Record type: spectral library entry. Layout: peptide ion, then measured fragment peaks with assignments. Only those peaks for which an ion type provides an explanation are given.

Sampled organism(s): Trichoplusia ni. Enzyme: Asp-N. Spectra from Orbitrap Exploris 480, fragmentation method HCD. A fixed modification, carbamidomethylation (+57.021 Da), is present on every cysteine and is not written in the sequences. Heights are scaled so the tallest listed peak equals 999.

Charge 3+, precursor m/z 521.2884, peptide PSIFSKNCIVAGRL
120.081	670 (immonium F)
157.097	470 (a2)
167.082	500 (b2-H2O)
185.093	821 (b2)
216.135	259 (internal-SK)
280.165	241 (b3-H2O)
298.178	248 (b3)
416.262	785 (y4)
515.328	999 (y5)
515.796	300 (y9 2+)
559.317	401 (y10 2+)
628.417	262 (y6)
632.844	492 (y11 2+)
732.902	275 (y13 2+)
788.446	622 (y7)
902.493	790 (y8)
1117.617	335 (y10)
Certainty: secure

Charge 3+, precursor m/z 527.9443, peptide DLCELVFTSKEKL
120.081	172 (immonium F)
132.102	33 (y1)
133.043	257 (immonium C(cam))
185.165	41 (internal-LV-CO)
201.123	999 (a2)
213.161	36 (internal-LV)
215.140	73 (internal-EL-CO)
216.135	69 (internal-SK)
229.119	82 (b2)
243.134	76 (internal-EL)
260.198	52 (y2)
262.086	166 (internal-CE-CO)
290.081	378 (internal-CE)
403.165	281 (internal-LCE)
426.747	48 (y7 2+)
446.229	59 (internal-TSKE)
451.908	41 (y11 3+)
502.233	47 (internal-CELV)
517.334	37 (y4)
588.340	36 (y10-H2O 2+)
604.368	116 (y5)
677.359	38 (y11 2+)
705.415	165 (y6)
852.482	337 (y7)
933.547	34 (y8-H2O)
951.553	165 (y8)
1064.640	65 (y9)
Certainty: secure

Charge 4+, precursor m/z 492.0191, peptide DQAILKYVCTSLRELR
136.076	97 (immonium Y)
157.134	240 (internal-AI-CO)
185.129	202 (internal-AI)
227.067	116 (b2-NH3)
244.093	402 (b2)
288.204	200 (y2)
315.132	75 (b3)
437.760	203 (y7 2+)
475.594	199 (y11 3+)
513.290	86 (y12 3+)
513.626	139 (y12 3+ M+1)
517.776	317 (y8 2+)
567.311	327 (y9 2+)
574.663	128 (y14 3+)
648.842	999 (y10 2+)
704.377	98 (y11-NH3 2+)
712.889	653 (y11 2+)
769.428	441 (y12 2+)
Certainty: secure